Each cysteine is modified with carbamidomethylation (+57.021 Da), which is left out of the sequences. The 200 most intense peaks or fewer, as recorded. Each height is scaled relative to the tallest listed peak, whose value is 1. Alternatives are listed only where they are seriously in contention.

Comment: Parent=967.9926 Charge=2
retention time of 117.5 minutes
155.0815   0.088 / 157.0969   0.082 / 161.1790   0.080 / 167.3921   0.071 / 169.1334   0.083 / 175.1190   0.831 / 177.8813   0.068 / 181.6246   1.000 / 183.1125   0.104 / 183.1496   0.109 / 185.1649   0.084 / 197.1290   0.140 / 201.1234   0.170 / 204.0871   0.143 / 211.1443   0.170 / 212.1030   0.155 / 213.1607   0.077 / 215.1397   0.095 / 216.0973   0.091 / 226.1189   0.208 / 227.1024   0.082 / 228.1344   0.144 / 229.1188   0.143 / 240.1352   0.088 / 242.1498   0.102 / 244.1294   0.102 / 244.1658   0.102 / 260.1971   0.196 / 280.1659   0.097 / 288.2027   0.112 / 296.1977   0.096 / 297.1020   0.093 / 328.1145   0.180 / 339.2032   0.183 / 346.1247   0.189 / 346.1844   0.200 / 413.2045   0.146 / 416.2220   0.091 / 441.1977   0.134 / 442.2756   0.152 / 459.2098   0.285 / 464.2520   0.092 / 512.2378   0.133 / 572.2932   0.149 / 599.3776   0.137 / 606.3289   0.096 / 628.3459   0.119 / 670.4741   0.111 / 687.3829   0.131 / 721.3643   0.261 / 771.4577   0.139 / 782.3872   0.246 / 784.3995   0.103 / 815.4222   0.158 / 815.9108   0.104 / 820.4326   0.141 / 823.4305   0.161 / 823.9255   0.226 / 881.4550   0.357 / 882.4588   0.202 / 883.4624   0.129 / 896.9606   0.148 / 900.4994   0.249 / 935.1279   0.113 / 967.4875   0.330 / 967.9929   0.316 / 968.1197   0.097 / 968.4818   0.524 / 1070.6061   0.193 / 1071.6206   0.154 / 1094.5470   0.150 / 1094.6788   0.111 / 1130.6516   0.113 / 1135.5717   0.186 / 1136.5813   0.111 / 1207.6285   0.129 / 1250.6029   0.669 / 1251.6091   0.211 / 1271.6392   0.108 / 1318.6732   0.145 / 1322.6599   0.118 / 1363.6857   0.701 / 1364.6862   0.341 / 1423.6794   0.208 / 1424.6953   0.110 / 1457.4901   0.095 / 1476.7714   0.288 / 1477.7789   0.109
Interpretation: ETDLLLDDSLVS[Formyl]LFGNR (confidence 0.90)
Mods: formylation on S12
Molecular formula: C84H135N21O31
Explained intensity: 35%
Bonds covered: 9 of 16
From protein: Peroxiredoxin-5 (Prdx5, G3I887)
Residues: 159-175
Taxon: Cricetulus griseus
Stretches of unproven order: E1-D3, D8-L10, S12-F14, G15-N16
Assignments:
y1	175.12
b3-H2O	328.11
b3	346.12
y3	346.18
b4-H2O	441.20
b4	459.21
b5	572.29
y6	721.36
b7-H2O	782.39
y7	820.43
precursor++	967.99
y10	1135.57
y10 13C	1136.58
y11	1250.60
y11 13C	1251.61
y12	1363.69
y12 13C	1364.69
y13	1476.77
y13 13C	1477.78

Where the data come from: Biological source: Cricetulus griseus. Sample details: strain: CHO-K1GS (non-antibody producing); material: cell pellet; medium: CD FortiCHO with 4 mM L-glutamine; treatment: cycloheximide before harvest; dose: 100 µg/ml for 5 min; time: 96 h (exponential phase). enzyme=trypsin. How were the spectra acquired? On Orbitrap Eclipse, using HCD.